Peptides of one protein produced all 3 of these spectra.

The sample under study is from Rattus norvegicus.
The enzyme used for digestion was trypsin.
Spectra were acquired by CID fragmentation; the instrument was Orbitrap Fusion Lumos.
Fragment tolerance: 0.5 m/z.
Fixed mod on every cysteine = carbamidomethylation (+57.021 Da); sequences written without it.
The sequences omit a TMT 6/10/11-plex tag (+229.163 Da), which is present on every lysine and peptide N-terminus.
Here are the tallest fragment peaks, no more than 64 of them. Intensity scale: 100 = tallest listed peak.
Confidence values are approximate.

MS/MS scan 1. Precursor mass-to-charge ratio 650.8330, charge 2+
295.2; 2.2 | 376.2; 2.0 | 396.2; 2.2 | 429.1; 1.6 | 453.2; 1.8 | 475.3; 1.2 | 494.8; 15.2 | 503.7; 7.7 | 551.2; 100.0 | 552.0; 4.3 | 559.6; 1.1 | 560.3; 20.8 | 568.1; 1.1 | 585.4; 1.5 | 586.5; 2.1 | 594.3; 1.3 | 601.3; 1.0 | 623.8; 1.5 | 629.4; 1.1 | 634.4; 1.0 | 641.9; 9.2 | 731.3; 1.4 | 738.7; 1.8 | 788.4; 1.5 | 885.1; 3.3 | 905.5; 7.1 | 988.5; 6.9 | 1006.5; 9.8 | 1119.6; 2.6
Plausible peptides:
* GQFEDVTLY - firm
Peak assignments:
1006.5  b7
641.9  prec-H2O++
905.5  b6
988.5  b7-H2O
1119.6  b8
295.2  y2
396.2  y3

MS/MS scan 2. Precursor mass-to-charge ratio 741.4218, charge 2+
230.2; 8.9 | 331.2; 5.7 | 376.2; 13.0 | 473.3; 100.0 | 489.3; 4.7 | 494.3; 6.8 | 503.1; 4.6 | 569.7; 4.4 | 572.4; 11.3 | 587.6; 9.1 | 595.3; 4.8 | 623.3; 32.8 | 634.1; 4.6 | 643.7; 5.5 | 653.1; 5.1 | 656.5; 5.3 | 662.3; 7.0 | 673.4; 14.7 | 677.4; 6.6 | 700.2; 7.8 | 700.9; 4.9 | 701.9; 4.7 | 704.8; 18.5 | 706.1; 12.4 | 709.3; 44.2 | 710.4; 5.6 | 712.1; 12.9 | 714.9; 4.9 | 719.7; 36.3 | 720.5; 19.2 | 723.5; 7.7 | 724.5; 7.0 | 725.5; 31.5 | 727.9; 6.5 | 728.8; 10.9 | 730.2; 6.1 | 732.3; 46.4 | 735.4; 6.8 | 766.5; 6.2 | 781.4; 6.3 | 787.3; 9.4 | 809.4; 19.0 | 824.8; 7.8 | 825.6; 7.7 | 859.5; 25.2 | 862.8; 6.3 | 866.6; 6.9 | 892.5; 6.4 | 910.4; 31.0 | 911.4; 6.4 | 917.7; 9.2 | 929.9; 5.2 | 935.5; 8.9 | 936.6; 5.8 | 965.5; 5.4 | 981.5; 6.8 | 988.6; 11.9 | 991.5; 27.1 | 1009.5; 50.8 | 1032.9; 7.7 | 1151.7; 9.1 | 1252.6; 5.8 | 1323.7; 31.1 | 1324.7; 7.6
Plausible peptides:
* TYEWTVPK - firm
Peak assignments:
473.3  y2
1009.5  b6
732.3  prec-H2O++
623.3  b3
910.4  b5
991.5  b6-H2O
859.5  y5
809.4  b4
673.4  y4
376.2  y1
988.6  y6
572.4  y3
1151.7  y7
981.5  a6
494.3  b2
911.4  b5 iso1
892.5  b5-H2O
781.4  a4
331.2  b1
656.5  y4-NH3
595.3  a3

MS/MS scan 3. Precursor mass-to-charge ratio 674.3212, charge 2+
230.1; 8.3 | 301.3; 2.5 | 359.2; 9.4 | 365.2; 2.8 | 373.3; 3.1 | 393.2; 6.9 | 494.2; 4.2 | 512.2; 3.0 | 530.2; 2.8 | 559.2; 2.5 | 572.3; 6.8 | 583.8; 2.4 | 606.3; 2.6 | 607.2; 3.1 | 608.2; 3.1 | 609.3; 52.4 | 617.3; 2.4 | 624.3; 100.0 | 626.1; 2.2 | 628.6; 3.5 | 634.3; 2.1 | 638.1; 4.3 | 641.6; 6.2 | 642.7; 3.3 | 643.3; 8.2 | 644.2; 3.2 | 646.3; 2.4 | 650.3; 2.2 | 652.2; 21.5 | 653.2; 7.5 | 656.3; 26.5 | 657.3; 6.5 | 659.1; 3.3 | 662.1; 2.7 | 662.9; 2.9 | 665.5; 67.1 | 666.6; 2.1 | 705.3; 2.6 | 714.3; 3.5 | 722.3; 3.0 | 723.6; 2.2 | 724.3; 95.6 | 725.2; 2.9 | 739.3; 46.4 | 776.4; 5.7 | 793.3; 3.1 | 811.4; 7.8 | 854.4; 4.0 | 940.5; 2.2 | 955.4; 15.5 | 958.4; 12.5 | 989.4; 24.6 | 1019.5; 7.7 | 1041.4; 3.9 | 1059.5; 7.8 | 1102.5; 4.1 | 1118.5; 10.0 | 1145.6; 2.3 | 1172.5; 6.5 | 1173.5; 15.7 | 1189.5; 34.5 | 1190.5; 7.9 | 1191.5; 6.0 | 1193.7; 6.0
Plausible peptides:
* YTDDSFTNR - firm
Peak assignments:
624.3  y5
724.3  b4
665.5  prec-H2O++
609.3  b3
739.3  y6
1173.5  b8
955.4  y8
958.4  b6
811.4  b5
1059.5  b7
393.2  b1
494.2  b2
854.4  y7
1041.4  b7-H2O
793.3  b5-H2O
722.3  y6-NH3
725.2  b4 iso1
365.2  a1
606.3  y5-H2O
940.5  b6-H2O

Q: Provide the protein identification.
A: Ceruloplasmin (Cp, P13635).

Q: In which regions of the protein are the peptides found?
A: YTDDSFTNR (427-435), TYEWTVPK (510-517), GQFEDVTLY (714-722).

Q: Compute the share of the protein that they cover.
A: Residues covered: 26; residues in the protein: 1059; coverage: 2%.